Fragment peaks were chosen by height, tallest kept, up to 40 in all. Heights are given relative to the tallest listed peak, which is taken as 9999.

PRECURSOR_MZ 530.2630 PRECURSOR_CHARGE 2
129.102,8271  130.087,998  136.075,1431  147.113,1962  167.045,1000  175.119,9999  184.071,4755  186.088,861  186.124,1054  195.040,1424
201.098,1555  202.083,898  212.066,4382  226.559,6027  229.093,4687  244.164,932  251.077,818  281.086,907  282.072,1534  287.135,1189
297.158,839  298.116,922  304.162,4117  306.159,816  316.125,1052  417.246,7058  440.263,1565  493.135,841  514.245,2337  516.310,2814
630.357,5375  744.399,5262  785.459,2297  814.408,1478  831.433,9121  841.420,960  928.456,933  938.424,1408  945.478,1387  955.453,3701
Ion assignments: y1 (175.12), y7 (831.43), y3 (417.25), y5 (630.36), y6 (744.40), NS-H2O internal (184.07), b2 (229.09), b2-NH3 (212.07), y2 (304.16), y4 (516.31), a2 (201.10), y7-NH3 (814.41), y8 (945.48), y2-NH3 (287.14), b3 (316.13), y8-NH3 (928.46), b3-H2O (298.12), NS internal (202.08)
Possible sequences:
1) NNSNNVIER | very strong, 99%
Modifications: none; Molecular formula: C41H70N16O17; Error: +0.9 ppm; Matched intensity: 61%; Bond coverage: 8 of 8; Specificity: one end was not made by the enzyme; Order not shown by the fragments: none

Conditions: This sample is of Fervidobacterium pennivorans DSM 9078 origin. Sample conditions: strain: DSM 9078; genome: CP003260. The digesting enzyme was trypsin. MS used: Orbitrap Exploris 480.